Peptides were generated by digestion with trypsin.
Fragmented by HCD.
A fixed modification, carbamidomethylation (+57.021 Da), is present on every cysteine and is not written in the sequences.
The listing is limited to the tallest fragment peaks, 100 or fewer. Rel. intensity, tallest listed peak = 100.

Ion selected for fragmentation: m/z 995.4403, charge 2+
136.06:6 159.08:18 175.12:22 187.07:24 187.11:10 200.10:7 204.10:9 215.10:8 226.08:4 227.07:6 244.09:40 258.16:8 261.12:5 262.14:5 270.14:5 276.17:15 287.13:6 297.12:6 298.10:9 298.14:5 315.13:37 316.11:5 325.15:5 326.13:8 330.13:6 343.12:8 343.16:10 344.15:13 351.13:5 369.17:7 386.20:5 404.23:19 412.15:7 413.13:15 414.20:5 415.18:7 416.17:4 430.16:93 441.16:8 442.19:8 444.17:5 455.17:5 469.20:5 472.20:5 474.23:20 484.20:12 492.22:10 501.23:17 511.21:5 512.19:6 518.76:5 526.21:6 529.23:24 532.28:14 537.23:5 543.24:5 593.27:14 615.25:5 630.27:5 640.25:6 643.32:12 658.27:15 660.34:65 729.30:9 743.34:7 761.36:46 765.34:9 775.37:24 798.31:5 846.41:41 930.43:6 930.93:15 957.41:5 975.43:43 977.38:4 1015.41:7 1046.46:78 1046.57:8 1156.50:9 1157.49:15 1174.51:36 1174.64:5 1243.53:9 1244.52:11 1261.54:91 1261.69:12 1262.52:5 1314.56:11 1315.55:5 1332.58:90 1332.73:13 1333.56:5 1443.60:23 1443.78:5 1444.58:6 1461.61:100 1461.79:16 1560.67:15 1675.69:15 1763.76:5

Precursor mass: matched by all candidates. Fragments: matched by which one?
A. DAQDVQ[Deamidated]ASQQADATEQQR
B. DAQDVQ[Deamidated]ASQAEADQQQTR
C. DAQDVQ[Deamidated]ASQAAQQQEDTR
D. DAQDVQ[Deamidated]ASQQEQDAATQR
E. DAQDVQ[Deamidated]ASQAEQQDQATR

B, which is DAQDVQ[Deamidated]ASQAEADQQQTR.

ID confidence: 99%
Matched peaks: a2 = 159.08 | y1 = 175.12 | b2 = 187.07 | y2-H2O = 258.16 | y2 = 276.17 | a3 = 287.13 | b3-H2O = 297.12 | b3-NH3 = 298.10 | b3 = 315.13 | internal-EAD = 316.11 | internal-QDV = 343.16 | internal-DVQ[Deamidated] = 344.15 | y3 = 404.23 | b4-H2O = 412.15 | b4-NH3 = 413.13 | internal-AQDV = 414.20 | internal-DVQ[Deamidated]A = 415.18 | b4 = 430.16 | internal-EADQ = 444.17 | a5 = 501.23 | b5-H2O = 511.21 | b5 = 529.23 | y4 = 532.28 | y5-NH3 = 643.32 | b6 = 658.27 | y5 = 660.34 | b7 = 729.30 | y6 = 775.37 | y7 = 846.41